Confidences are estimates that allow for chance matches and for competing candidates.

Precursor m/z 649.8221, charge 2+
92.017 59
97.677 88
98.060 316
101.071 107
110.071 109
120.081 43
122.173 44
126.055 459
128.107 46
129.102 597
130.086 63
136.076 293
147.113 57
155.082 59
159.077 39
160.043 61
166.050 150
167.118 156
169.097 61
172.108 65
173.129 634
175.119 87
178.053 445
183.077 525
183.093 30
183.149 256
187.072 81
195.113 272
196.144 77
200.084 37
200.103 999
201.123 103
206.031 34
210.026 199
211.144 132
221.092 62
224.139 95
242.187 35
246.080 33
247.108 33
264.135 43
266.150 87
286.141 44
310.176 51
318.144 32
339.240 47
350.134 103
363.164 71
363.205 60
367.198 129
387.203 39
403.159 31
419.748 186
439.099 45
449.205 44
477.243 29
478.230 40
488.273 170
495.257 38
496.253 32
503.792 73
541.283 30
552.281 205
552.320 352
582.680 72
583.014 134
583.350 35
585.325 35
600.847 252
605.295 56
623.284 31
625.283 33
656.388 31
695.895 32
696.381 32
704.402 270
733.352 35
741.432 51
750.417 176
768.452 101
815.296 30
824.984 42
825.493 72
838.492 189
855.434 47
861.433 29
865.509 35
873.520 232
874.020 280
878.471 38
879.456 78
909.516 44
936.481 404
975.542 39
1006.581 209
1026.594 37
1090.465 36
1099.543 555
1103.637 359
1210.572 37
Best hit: AQYGEVVGQGYK [0.99]
Theoretical neutral mass: 1297.6303 Da
Mass error: -0.5 ppm
From protein: Uncharacterized protein (LtaPh_2719700, A0A640KKQ5)
Measured neutral mass: 1297.630 Da
Order not shown by the fragments: A1-Q2
Ion assignments: [(147.113, "y1 +K"), (310.176, "y2 +Y"), (367.198, "y3 +G"), (495.257, "y4 +Q"), (552.281, "y5 +G"), (750.417, "y7 +VV"), (879.456, "y8 +E"), (936.481, "y9 +G"), (1099.543, "y10 +Y"), (200.103, "b2 +AQ"), (363.164, "b3 +Y"), (129.102, "y1-H2O"), (130.086, "y1-NH3"), (477.243, "y4-H2O"), (478.230, "y4-NH3"), (1210.572, "y11-NH3"), (605.295, "y11-H2O++"), (183.077, "b2-NH3"), (403.159, "b4-NH3"), (172.108, "a2"), (286.141, "int(GEV)"), (350.134, "int(YGE)"), (449.205, "int(YGEV)"), (101.071, "Q immonium"), (136.076, "Y immonium")]

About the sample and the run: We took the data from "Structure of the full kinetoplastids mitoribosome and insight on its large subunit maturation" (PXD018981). The study covers Leishmania tarentolae and Trypanosoma cruzi cruzi. Proteolytic enzyme: trypsin. Fragmentation: HCD; instrument: Q Exactive.